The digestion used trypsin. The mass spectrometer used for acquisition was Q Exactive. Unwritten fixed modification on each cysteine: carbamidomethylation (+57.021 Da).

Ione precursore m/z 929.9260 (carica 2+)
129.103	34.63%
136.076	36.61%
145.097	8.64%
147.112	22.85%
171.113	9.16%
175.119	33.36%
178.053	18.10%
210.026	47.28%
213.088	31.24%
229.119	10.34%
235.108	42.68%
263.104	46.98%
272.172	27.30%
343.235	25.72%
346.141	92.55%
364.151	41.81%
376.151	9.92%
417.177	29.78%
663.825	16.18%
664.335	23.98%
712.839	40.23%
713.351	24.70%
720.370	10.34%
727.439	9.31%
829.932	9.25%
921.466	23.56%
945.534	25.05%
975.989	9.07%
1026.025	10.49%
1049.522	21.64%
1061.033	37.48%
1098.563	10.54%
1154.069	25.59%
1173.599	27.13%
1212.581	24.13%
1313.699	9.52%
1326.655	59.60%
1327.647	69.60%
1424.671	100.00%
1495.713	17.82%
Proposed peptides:
* DFTAPDYSELEAEMLK (0.90)
Modified residues: none
Share of listed intensity explained: 51%
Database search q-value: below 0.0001
Peaks accounted for:
m/z 129.103: y1-H2O
m/z 136.076: imm(Y)
m/z 147.112: y1
m/z 213.088: internal PD
m/z 235.108: a2
m/z 263.104: b2
m/z 346.141: b3-H2O
m/z 364.151: b3
m/z 376.151: internal PDY
m/z 417.177: b4-H2O
m/z 712.839: y12++
m/z 720.370: y6
m/z 1049.522: y9
m/z 1212.581: y10
m/z 1424.671: y12
m/z 1495.713: y13